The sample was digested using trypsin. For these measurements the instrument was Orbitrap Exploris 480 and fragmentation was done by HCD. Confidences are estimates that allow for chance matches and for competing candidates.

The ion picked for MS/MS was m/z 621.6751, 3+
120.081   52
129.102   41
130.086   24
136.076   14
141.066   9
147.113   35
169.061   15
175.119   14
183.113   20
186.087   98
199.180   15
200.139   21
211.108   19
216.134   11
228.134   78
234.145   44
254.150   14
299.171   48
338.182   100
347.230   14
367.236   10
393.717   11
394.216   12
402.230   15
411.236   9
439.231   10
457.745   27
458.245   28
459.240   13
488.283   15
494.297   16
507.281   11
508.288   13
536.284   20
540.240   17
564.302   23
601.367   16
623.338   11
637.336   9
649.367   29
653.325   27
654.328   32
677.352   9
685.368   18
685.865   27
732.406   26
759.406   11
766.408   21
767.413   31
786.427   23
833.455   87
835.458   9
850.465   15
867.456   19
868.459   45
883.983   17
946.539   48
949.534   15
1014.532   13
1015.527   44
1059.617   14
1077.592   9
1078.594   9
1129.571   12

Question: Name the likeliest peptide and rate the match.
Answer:
  PPGNGIIHQVNLEFLSK (confident, 99%)

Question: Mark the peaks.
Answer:
147.113  y1
234.145  y2
347.230  y3
494.297  y4
623.338  y5
850.465  y7
949.534  y8
1077.592  y9
536.284  b6
649.367  b7
786.427  b8
393.717  b8++
457.745  b9++
507.281  b10++
564.302  b11++
685.368  b13++
129.102  y1-H2O
130.086  y1-NH3
216.134  y2-H2O
508.288  a6
439.231  int PGNGI
120.081  immonium F
458.245  b9++ M+1
685.865  b13++ M+1
1078.594  y9 M+1

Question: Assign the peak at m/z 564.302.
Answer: m/z 564.302 represents b11++, namely the first 11 residues (PPGNGIIHQVN), charge 2+.

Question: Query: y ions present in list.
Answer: y1, y2, y3, y4, y5, y7, y8 and y9.